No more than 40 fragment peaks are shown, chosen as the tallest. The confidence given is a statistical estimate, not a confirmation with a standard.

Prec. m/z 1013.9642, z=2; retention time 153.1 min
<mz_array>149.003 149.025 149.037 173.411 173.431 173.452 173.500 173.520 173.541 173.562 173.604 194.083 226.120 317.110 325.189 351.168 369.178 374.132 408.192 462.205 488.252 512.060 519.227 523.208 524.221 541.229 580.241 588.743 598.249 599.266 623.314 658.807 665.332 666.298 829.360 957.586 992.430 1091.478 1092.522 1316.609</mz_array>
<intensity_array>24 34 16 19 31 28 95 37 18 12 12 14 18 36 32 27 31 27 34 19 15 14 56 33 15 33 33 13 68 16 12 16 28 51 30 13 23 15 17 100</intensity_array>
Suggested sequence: (pyro)-QLGSGDGIPQVYYFGPC(cm)GK
Confidence: near certain
Mods: cyclisation to pyroglutamate on the N-terminus and carboxymethylation on C17; Molecular formula: C92H131N21O29S; Matched intensity: 55%; Bonds covered: 10 of 18; From protein: Casein kinase I isoform gamma-3 (CSNK1G3, Q9Y6M4); Protein positions: 92-110; Order taken from the database: Q1-S4, G5-D6, P9-Q10, P16-K19
Peaks accounted for: 1316.609 [y_11], 598.249 [b_7], 519.227 [y_5], 666.298 [y_6], 317.110 [int GSGD], 408.192 [b_5-H2O], 580.241 [b_7-H2O], 541.229 [b_6], 325.189 [int PQV], 369.178 [b_4], 829.360 [y_7], 351.168 [b_4-H2O], 992.430 [y_8], 462.205 [y_4], 226.120 [int PQ], 658.807 [y_11++], 1091.478 [y_9], 488.252 [int PQVY]

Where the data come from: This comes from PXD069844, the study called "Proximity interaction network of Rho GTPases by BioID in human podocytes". The sample is from Homo sapiens. Recorded for this sample: material: immortalized podocytes, streptavidin pulldown; treatment: BioID bait Rac1; genotype: wild type. The proteins were cleaved with trypsin. Instrument = Orbitrap Fusion.